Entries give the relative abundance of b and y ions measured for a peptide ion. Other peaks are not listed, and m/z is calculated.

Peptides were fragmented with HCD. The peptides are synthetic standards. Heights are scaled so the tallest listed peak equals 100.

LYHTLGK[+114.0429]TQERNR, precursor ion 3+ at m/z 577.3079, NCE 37
- 658.855   100 [y10++]
- 608.331   50 [y9++]
- 727.385   38 [y11++]
- 551.789   21 [y8++]
- 414.214   12 [b3]
- 175.119   8 [y1]
- 808.916   8 [y12++]
- 289.162   4 [y2]
- 523.279   4 [y7++]
- 445.263   3 [y3]
- 1028.552   3 [b8]
- 223.135   2 [y3++]
- 515.261   2 [b4]
- 628.345   2 [b5]

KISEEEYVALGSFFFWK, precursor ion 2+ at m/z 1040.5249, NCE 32
- 333.192   100 [y2]
- 1102.572   93 [y9]
- 918.451   91 [y7]
- 480.261   63 [y3]
- 1031.535   59 [y8]
- 978.478   54 [b8]
- 1049.515   41 [b9]
- 1201.641   41 [y10]
- 627.329   37 [y4]
- 879.409   35 [b7]
- 716.346   30 [b6]
- 1364.704   30 [y11]
- 147.113   28 [y1]
- 1162.599   28 [b10]
- 242.186   24 [b2]
- 861.429   24 [y6]
- 587.304   17 [b5]
- 774.397   17 [y5]
- 458.261   15 [b4]
- 1493.746   13 [y12]
- 329.218   11 [b3]
- 1838.864   11 [y15]
- 581.803   9 [b10++]
- 1306.652   9 [b12]
- 1453.721   7 [b13]
- 1600.789   7 [b14]
- 525.261   6 [b9++]
- 610.314   6 [b11++]
- 1219.620   6 [b11]
- 1622.789   6 [y13]
- 1747.858   6 [b15]
- 653.830   2 [b12++]
- 967.472   2 [b16++]

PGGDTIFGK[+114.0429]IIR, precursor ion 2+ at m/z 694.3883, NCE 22
- 847.515   100 [y6]
- 700.446   56 [y5]
- 288.203   52 [y2]
- 327.130   45 [b4]
- 541.262   41 [b6]
- 688.330   35 [b7]
- 1061.647   35 [y8]
- 175.119   30 [y1]
- 1213.658   22 [b11]
- 960.599   20 [y7]
- 428.178   16 [b5]
- 645.862   13 [y11++]
- 401.287   11 [y3]
- 643.425   11 [y4]
- 987.489   11 [b9]
- 1290.716   10 [y11]
- 1233.695   8 [y10]

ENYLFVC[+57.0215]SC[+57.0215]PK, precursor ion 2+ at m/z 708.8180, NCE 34
- 897.396   100 [y7]
- 244.093   87 [b2]
- 750.327   68 [y6]
- 651.259   66 [y5]
- 244.166   47 [y2]
- 407.156   39 [b3]
- 1010.480   36 [y8]
- 404.196   26 [y3]
- 491.228   26 [y4]
- 1173.543   12 [y9]
- 147.113   7 [y1]
- 520.240   3 [b4]

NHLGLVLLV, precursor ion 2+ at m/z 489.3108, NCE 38
- 634.367   100 [b6]
- 535.299   83 [b5]
- 252.109   61 [b2]
- 365.193   46 [b3]
- 422.215   37 [b4]
- 747.451   25 [b7]
- 118.086   24 [y1]
- 231.170   22 [y2]

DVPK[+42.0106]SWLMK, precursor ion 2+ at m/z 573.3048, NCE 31
- 466.257   100 [y7++]
- 931.507   42 [y7]
- 664.349   10 [y5]
- 147.113   8 [y1]
- 215.103   8 [b2]
- 834.454   7 [y6]
- 278.153   4 [y2]
- 391.237   1 [y3]
- 577.317   1 [y4]

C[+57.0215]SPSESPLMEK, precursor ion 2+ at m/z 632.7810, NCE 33
- 1017.492   100 [y9]
- 509.250   75 [y9++]
- 248.070   42 [b2]
- 920.439   40 [y8]
- 617.333   38 [y5]
- 704.365   29 [y6]
- 147.113   19 [y1]
- 833.407   18 [y7]
- 407.196   12 [y3]
- 276.155   10 [y2]
- 1104.524   5 [y10]
- 552.766   4 [y10++]
- 345.123   2 [b3]

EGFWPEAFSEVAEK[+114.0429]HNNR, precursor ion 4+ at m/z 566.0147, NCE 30
- 581.280   100 [y14+++]
- 649.316   99 [y10++]
- 758.369   62 [y12++]
- 722.850   48 [y11++]
- 541.279   41 [y8++]
- 491.744   32 [y7++]
- 605.800   28 [y9++]
- 822.890   25 [y13++]
- 540.264   20 [y4]
- 403.205   14 [y3]
- 871.416   14 [y14++]
- 982.481   14 [y7]
- 817.352   11 [b7]
- 911.444   11 [y6]
- 334.140   10 [b3]
- 782.402   10 [y5]
- 391.704   7 [y5++]
- 520.219   7 [b4]
- 456.226   6 [y6++]
- 617.272   6 [b5]
- 643.306   6 [y15+++]
- 746.314   6 [b6]
- 187.071   4 [b2]
- 1081.550   4 [y8]
- 175.119   3 [y1]
- 289.162   3 [y2]
- 482.236   3 [y11+++]
- 270.635   2 [y4++]
- 433.213   2 [y10+++]

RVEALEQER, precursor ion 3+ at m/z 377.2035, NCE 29
- 456.257   100 [b4]
- 561.263   53 [y4]
- 432.220   41 [y3]
- 385.219   40 [b3]
- 569.341   31 [b5]
- 175.119   19 [y1]
- 304.162   11 [y2]
- 256.177   5 [b2]
- 674.347   5 [y5]
- 698.383   4 [b6]

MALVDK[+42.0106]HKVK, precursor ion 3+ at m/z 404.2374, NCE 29
- 540.332   100 [y9++]
- 448.272   84 [y7++]
- 147.113   83 [y1]
- 796.468   79 [y6]
- 504.814   77 [y8++]
- 895.536   48 [y7]
- 203.085   38 [b2]
- 398.737   27 [y6++]
- 246.181   25 [y2]
- 511.335   23 [y4]
- 681.441   23 [y5]
- 341.224   21 [y5++]
- 374.276   20 [y3]
- 532.800   11 [b9++]
- 316.169   7 [b3]
- 419.218   3 [b7++]
- 837.429   3 [b7]

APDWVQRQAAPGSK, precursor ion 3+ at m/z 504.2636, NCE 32
- 671.847   100 [y12++]
- 614.333   63 [y11++]
- 388.219   51 [y4]
- 521.294   33 [y10++]
- 720.373   22 [y13++]
- 471.759   20 [y9++]
- 169.097   10 [b2]
- 147.113   8 [y1]
- 234.145   8 [y2]
- 459.256   8 [y5]
- 1052.527   8 [b9]
- 284.124   7 [b3]
- 526.767   6 [b9++]
- 407.730   5 [y8++]
- 491.249   5 [b8++]
- 530.293   4 [y6]
- 942.512   4 [y9]
- 291.166   3 [y3]
- 658.352   2 [y7]
- 814.453   2 [y8]
- 981.490   2 [b8]
- 1041.580   2 [y10]